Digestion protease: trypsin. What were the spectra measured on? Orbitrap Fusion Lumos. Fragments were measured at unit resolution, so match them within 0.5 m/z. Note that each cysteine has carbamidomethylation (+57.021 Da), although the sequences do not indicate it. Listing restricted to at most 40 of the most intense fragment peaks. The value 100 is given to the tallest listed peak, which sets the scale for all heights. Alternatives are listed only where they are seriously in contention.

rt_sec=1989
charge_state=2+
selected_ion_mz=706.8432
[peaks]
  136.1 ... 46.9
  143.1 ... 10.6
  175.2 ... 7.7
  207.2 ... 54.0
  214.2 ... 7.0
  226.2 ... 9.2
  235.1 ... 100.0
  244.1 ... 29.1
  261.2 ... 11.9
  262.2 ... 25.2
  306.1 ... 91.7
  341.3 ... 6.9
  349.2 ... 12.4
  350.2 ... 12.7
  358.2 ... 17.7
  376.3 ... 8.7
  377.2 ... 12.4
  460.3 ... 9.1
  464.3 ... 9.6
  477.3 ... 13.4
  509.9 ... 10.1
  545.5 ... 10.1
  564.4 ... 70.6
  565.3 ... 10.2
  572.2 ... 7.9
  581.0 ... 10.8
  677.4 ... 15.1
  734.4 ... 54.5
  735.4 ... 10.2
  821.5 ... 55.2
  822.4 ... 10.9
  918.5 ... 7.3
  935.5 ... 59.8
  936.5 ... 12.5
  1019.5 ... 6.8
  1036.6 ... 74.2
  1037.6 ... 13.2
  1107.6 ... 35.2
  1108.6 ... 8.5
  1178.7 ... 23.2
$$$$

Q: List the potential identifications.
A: YAAATNSGISTNSR [0.99]

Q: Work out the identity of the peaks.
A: 175.2 = y1, 207.2 = a2, 235.1 = b2, 244.1 = y2-H2O, 262.2 = y2, 306.1 = b3, 349.2 = a4, 358.2 = y3-H2O, 376.3 = y3, 377.2 = b4, 460.3 = b5-H2O or y4-NH3, 477.3 = y4, 509.9 = y10-H2O^2+, 545.5 = y11-H2O^2+, 564.4 = y5, 565.3 = y5 isotope, 581.0 = y12-H2O^2+, 677.4 = y6, 734.4 = y7, 735.4 = y7 isotope, 821.5 = y8, 822.4 = y8 isotope, 935.5 = y9, 936.5 = b10, 1036.6 = y10, 1037.6 = b11, 1107.6 = y11, 1108.6 = y11 isotope, 1178.7 = y12